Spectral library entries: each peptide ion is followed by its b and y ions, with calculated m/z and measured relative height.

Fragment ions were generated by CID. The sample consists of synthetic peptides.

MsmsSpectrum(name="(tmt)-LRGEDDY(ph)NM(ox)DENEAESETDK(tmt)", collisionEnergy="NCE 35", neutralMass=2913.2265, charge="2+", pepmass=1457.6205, data=[(491.303,2,"y2"),(499.355,6,"b2"),(556.377,1,"b3"),(592.350,10,"y3"),(685.419,14,"b4"),(721.393,5,"y4"),(800.446,100,"b5"),(808.425,26,"y5"),(915.473,86,"b6"),(937.468,8,"y6"),(1008.505,23,"y7"),(1053.912,1,"b15++"),(1137.547,7,"y8"),(1158.503,5,"b7"),(1179.936,1,"y17++"),(1212.473,2,"b18++"),(1251.590,20,"y9"),(1269.986,10,"b19++"),(1272.546,6,"b8"),(1286.497,5,"y19++"),(1380.633,74,"y10"),(1419.581,7,"b9"),(1495.660,5,"y11"),(1534.608,42,"b10"),(1642.695,4,"y12"),(1663.651,8,"b11"),(1756.738,4,"y13"),(1777.694,4,"b12"),(1906.736,9,"b13"),(1977.773,3,"b14"),(1999.768,26,"y14")])

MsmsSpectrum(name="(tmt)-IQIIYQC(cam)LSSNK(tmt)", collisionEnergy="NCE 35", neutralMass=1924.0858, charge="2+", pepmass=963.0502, data=[(343.254,23,"b1"),(376.276,12,"y1"),(471.313,68,"b2"),(490.319,11,"y2"),(577.351,19,"y3"),(584.397,64,"b3"),(664.383,37,"y4"),(697.481,73,"b4"),(777.467,21,"y5"),(860.544,36,"b5"),(937.497,46,"y6"),(988.603,28,"b6"),(1065.556,37,"y7"),(1148.634,15,"b7"),(1228.619,100,"y8"),(1261.718,15,"b8"),(1341.703,56,"y9"),(1348.750,12,"b9"),(1435.782,3,"b10"),(1454.787,22,"y10"),(1549.825,8,"b11"),(1582.846,29,"y11")])

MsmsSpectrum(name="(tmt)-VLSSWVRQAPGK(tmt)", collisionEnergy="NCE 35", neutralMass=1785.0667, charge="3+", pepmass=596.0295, data=[(188.642,2,"y1++"),(265.679,9,"y3++"),(301.197,11,"y4++"),(329.239,18,"b1"),(365.226,1,"y5++"),(376.276,13,"y1"),(433.297,11,"y2"),(442.323,12,"b2"),(443.277,6,"y6++"),(492.811,4,"y7++"),(529.355,59,"b3"),(530.350,96,"y3"),(585.851,14,"y8++"),(601.387,15,"y4"),(616.387,11,"b4"),(629.367,29,"y9++"),(672.883,20,"y10++"),(677.396,2,"b10++"),(705.906,5,"b11++"),(729.446,100,"y5"),(802.466,18,"b5"),(885.547,1,"y6"),(901.534,14,"b6"),(1256.731,4,"b9"),(1257.727,2,"y9")])

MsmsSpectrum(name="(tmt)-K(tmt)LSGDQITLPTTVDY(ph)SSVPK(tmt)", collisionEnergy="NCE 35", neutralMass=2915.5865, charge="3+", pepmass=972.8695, data=[(376.276,8,"y1"),(394.276,2,"b3++"),(473.328,100,"y2"),(480.300,27,"b5++"),(544.329,17,"b6++"),(572.397,7,"y3"),(587.428,7,"b1"),(600.871,24,"b7++"),(602.297,2,"y8++"),(651.395,45,"b8++"),(652.820,5,"y9++"),(659.429,9,"y4"),(700.512,4,"b2"),(703.344,1,"y10++"),(707.937,83,"b9++"),(746.461,13,"y5"),(751.871,27,"y11++"),(756.464,4,"b10++"),(787.544,1,"b3"),(806.987,11,"b11++"),(808.413,7,"y12++"),(844.566,2,"b4"),(857.511,9,"b12++"),(858.937,3,"y13++"),(907.045,7,"b13++"),(915.479,2,"y14++"),(959.593,8,"b5"),(964.559,2,"b14++"),(989.491,11,"y6"),(1086.074,13,"b15++"),(1087.651,9,"b6"),(1104.518,25,"y7"),(1129.590,8,"b16++"),(1165.590,8,"y19++"),(1173.106,10,"b17++"),(1200.735,13,"b7"),(1203.586,11,"y8"),(1222.640,49,"b18++"),(1301.783,10,"b8"),(1304.634,7,"y9"),(1405.681,4,"y10"),(1414.867,49,"b9"),(1502.734,37,"y11"),(1612.967,1,"b11"),(1615.818,3,"y12"),(1716.866,2,"y13")])

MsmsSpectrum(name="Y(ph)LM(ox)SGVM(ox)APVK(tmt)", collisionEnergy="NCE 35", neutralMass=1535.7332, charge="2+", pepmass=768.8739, data=[(357.121,4,"b2"),(376.276,35,"y1"),(475.344,3,"y2"),(504.156,19,"b3"),(517.299,3,"y8++"),(572.397,100,"y3"),(591.188,26,"b4"),(643.434,38,"y4"),(647.359,3,"y10++"),(648.210,7,"b5"),(747.278,56,"b6"),(790.469,64,"y5"),(889.538,13,"y6"),(894.314,26,"b7"),(946.559,16,"y7"),(965.351,55,"b8"),(1033.591,29,"y8"),(1062.404,5,"b9"),(1161.472,22,"b10")])

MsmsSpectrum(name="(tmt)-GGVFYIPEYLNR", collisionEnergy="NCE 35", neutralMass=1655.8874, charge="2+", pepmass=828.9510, data=[(287.192,6,"b1"),(344.213,14,"b2"),(402.246,2,"y3"),(443.282,29,"b3"),(565.309,60,"y4"),(590.350,38,"b4"),(694.352,2,"y5"),(753.413,79,"b5"),(791.405,82,"y6"),(866.497,100,"b6"),(904.489,23,"y7"),(963.550,1,"b7"),(1067.552,28,"y8"),(1092.593,38,"b8"),(1214.620,38,"y9"),(1255.656,7,"b9"),(1313.689,7,"y10"),(1368.740,5,"b10"),(1370.710,8,"y11"),(1482.783,10,"b11")])

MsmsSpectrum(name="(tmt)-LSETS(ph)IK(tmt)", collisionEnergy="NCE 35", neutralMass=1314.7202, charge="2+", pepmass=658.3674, data=[(343.254,26,"b1"),(376.276,76,"y1"),(430.286,15,"b2"),(443.728,2,"y5++"),(487.244,3,"y6++"),(489.360,100,"y2"),(559.329,50,"b3"),(660.377,4,"b4"),(757.406,10,"y4"),(827.375,5,"b5"),(886.448,2,"y5"),(940.459,6,"b6"),(973.480,13,"y6")])

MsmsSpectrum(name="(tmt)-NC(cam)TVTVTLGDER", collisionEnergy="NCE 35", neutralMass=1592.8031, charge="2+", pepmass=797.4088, data=[(304.162,57,"y2"),(344.213,8,"b1"),(345.674,1,"y6++"),(419.188,1,"y3"),(476.210,5,"y4"),(504.244,7,"b2"),(545.791,3,"y10++"),(589.294,3,"y5"),(605.291,11,"b3"),(690.342,10,"y6"),(704.360,20,"b4"),(789.410,13,"y7"),(805.408,9,"b5"),(890.458,14,"y8"),(904.476,18,"b6"),(989.526,7,"y9"),(1005.524,13,"b7"),(1090.574,10,"y10"),(1118.608,7,"b8"),(1175.629,5,"b9"),(1250.604,11,"y11"),(1290.656,100,"b10"),(1419.699,14,"b11")])

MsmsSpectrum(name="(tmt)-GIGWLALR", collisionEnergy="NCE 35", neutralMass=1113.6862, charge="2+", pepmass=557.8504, data=[(175.119,24,"y1"),(287.192,17,"b1"),(288.203,5,"y2"),(359.240,6,"y3"),(400.276,15,"b2"),(414.758,6,"y7++"),(457.297,11,"b3"),(472.324,8,"y4"),(643.377,46,"b4"),(658.404,5,"y5"),(715.425,38,"y6"),(756.461,55,"b5"),(827.498,100,"b6"),(828.509,41,"y7"),(940.582,50,"b7")])

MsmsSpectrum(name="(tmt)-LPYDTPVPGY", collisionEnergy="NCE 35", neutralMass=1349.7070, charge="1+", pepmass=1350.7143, data=[(532.277,3,"y5"),(603.370,5,"b3"),(633.324,1,"y6"),(718.397,97,"b4"),(819.445,38,"b5"),(916.498,9,"b6"),(1008.467,38,"y9"),(1015.566,100,"b7"),(1112.619,3,"b8"),(1169.640,14,"b9")])

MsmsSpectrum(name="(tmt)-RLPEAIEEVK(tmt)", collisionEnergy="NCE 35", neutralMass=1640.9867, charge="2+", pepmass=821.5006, data=[(376.276,97,"y1"),(386.271,56,"b1"),(455.290,4,"b6++"),(475.344,72,"y2"),(499.355,20,"b2"),(519.811,9,"b7++"),(572.327,12,"y8++"),(584.332,22,"b8++"),(596.408,8,"b3"),(604.387,60,"y3"),(628.869,3,"y9++"),(633.866,16,"b9++"),(725.451,86,"b4"),(733.429,42,"y4"),(796.488,21,"b5"),(846.513,18,"y5"),(909.572,21,"b6"),(917.551,94,"y6"),(1038.615,74,"b7"),(1046.593,3,"y7"),(1143.646,100,"y8"),(1167.657,83,"b8"),(1256.730,63,"y9"),(1266.725,54,"b9")])

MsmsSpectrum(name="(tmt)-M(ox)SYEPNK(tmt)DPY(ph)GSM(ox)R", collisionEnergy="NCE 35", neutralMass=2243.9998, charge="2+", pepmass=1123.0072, data=[(377.206,2,"b1"),(466.208,1,"y4"),(627.301,3,"b3"),(662.852,11,"b7++"),(709.237,7,"y5"),(756.344,18,"b4"),(806.290,93,"y6"),(891.392,1,"y12++"),(921.317,3,"y7"),(934.908,2,"y13++"),(967.439,2,"b6"),(1035.951,3,"b13++"),(1278.575,2,"y8"),(1324.697,4,"b7"),(1392.618,4,"y9"),(1439.724,100,"b8"),(1489.671,14,"y10"),(1868.809,1,"y13")])